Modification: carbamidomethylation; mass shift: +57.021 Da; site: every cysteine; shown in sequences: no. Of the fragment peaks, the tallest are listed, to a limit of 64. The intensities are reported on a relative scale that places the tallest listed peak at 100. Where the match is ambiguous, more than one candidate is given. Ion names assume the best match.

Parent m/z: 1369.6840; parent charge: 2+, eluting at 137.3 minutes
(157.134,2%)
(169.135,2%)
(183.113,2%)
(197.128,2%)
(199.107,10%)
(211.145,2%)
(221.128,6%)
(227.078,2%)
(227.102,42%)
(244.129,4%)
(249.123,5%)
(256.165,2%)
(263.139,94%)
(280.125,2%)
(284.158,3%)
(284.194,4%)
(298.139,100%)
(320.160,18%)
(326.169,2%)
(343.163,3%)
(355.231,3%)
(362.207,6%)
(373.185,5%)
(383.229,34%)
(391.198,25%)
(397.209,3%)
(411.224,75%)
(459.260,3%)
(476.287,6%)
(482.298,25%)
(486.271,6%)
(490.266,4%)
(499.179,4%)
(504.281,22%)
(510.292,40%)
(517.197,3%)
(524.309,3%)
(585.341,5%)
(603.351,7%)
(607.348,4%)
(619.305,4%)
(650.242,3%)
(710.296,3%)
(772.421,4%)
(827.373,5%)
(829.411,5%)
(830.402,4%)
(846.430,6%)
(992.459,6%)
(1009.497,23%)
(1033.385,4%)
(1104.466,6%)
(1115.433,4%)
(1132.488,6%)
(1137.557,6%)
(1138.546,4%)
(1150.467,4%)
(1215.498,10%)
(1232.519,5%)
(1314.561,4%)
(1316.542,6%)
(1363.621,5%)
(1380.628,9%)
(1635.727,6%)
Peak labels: 263.139 -> y2 | 362.207 -> y3 | 772.421 -> y7 | 249.123 -> b2 | 320.160 -> b3 | 391.198 -> b4 | 504.281 -> b5 | 603.351 -> b6 | 846.430 -> b8 | 1009.497 -> b9 | 1137.557 -> b10 | 373.185 -> b4-H2O | 486.271 -> b5-H2O | 585.341 -> b6-H2O | 829.411 -> b8-NH3 | 1363.621 -> b12-NH3 | 1635.727 -> b15-H2O | 221.128 -> a2 | 476.287 -> a5 | 256.165 -> AAI internal | 284.194 -> AIV internal | 298.139 -> PEA internal | 343.163 -> VEN internal | 355.231 -> AAIV internal | 411.224 -> IPEA internal | 510.292 -> PEALV internal | 607.348 -> PEALVP internal
Putative peptide: TFAAIVENYQNEDGTVTIPEALVPF
P(correct): 99%
Elemental formula: C125H188N28O41 | Calculated monoisotopic mass: 2737.3487 Da | Protein's organism: Staphylococcus aureus | Observed mass: 2737.353 Da

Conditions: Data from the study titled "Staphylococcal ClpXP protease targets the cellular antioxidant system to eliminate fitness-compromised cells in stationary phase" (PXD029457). Origin (species): Staphylococcus aureus. Proteins were digested with trypsin. Mass spectrometer: Orbitrap Fusion Lumos.